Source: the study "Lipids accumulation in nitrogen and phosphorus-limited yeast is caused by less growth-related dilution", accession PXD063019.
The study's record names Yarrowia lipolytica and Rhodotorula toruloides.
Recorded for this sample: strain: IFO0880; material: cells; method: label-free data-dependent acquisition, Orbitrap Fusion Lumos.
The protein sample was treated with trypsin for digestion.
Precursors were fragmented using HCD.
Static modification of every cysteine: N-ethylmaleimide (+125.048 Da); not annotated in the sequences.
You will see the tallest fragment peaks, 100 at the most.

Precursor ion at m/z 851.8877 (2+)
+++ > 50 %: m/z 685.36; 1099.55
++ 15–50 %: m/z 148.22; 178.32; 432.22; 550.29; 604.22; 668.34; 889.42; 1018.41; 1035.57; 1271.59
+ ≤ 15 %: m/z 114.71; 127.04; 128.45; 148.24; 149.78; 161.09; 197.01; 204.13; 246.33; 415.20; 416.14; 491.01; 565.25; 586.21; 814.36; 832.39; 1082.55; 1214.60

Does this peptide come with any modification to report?
Yes, the peptide has oxidation on M10.

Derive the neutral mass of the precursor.
1701.761 Da. Working: subtract the proton mass 1.00728 from the m/z, then multiply by 2.

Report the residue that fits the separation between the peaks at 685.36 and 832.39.
The spacing comes out at 147.03. That corresponds to methionine (M) with oxidation, residue mass 147.04.

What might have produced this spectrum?
TSDQGDPLGM[Oxidation]PGVNNGK
Reliability: secure, 99%

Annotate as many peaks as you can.
* 685.36 = y7
* 1099.55 = y11
* 889.42 = y9
* 604.22 = b6
* 1035.57 = y11-CH4SO
* 432.22 = y4
* 668.34 = y7-NH3
* 1018.41 = b10
* 550.29 = y11^2
* 416.14 = int. DQGD
* 832.39 = y8
* 814.36 = b8
* 415.20 = y4-NH3
* 586.21 = b6-H2O
* 161.09 = a2
* 204.13 = y2

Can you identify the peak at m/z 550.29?
The annotation at m/z 550.29 is y11^2, which stands for the last 11 residues (PLGMPGVNNGK), charge 2+.

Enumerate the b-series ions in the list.
b6, b8 and b10.

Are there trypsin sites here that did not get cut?
The peptide contains none.

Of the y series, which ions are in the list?
y2, y4, y7, y8, y9 and y11.